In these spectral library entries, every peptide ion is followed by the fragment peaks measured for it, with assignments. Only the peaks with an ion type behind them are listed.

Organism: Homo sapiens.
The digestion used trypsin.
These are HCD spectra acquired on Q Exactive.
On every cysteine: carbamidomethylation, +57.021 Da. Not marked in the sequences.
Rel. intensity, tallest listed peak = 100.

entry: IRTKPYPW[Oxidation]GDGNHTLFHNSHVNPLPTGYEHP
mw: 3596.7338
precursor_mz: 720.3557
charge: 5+
moz: [110.071, 116.071, 136.076, 235.119, 253.129, 380.228, 400.682, 428.755, 499.334, 513.587, 529.791, 547.271, 548.233, 602.256, 685.292, 701.348, 703.303, 731.455, 746.696, 759.450, 792.384, 800.355, 863.421, 895.427, 950.474, 1010.492, 1124.534]
abundance: [53, 8, 9, 9, 11, 10, 14, 10, 7, 6, 5, 11, 9, 7, 51, 8, 16, 9, 8, 25, 13, 100, 31, 6, 6, 15, 5]
annotation: ["immonium H", "y_1", "immonium Y", "y_2-H2O", "y_2", "b_6^2+", "y_7^2+", "b_7^2+", "b_4", "b_13^3+", "b_8^2+", "b_14^3+", "internal PTGYE", "y_5", "y_6-H2O", "b_12^2+", "y_6", "a_6", "b_19^3+", "b_6", "b_20^3+", "y_7", "b_22^3+", "y_8-H2O", "b_16^2+", "y_9", "y_10"]
Confidence in the match: high

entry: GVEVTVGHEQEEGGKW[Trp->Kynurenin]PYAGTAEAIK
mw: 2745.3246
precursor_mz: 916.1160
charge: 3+
moz: [129.102, 130.086, 147.113, 157.097, 186.124, 201.123, 260.197, 286.140, 331.234, 332.160, 357.214, 385.208, 389.181, 460.275, 468.245, 486.256, 502.264, 510.770, 567.312, 689.380, 760.422, 854.897, 863.904, 908.440, 923.484, 984.467, 1020.534, 1036.499, 1052.995, 1081.510, 1131.045, 1131.544, 1165.550, 1181.567, 1193.577, 1210.610, 1231.100, 1294.598, 1295.608, 1351.607, 1408.637, 1536.725]
abundance: [48, 4, 11, 24, 5, 4, 4, 27, 4, 4, 4, 7, 10, 4, 12, 9, 5, 7, 7, 12, 12, 10, 19, 6, 8, 5, 100, 5, 6, 16, 5, 9, 7, 15, 4, 18, 4, 8, 8, 4, 7, 12]
annotation: ["a_2", "y_1-NH3", "y_1", "b_2", "internal GK", "internal VT", "y_2", "b_3", "y_3", "internal PYA", "a_4", "b_4", "internal PYAG", "y_4", "b_5-H2O", "b_5", "y_10-NH3^2+", "y_10^2+", "b_6-H2O", "y_7", "y_8", "b_16-H2O^2+", "b_16^2+", "b_9", "y_9", "y_18^2+", "y_10", "b_10", "y_19^2+", "y_20^2+", "y_21^2+", "y_21^2+ isotope", "b_11", "y_22^2+", "y_11-NH3", "y_11", "y_23^2+", "b_12", "y_24^2+", "b_13", "b_14", "b_15"]
Confidence in the match: high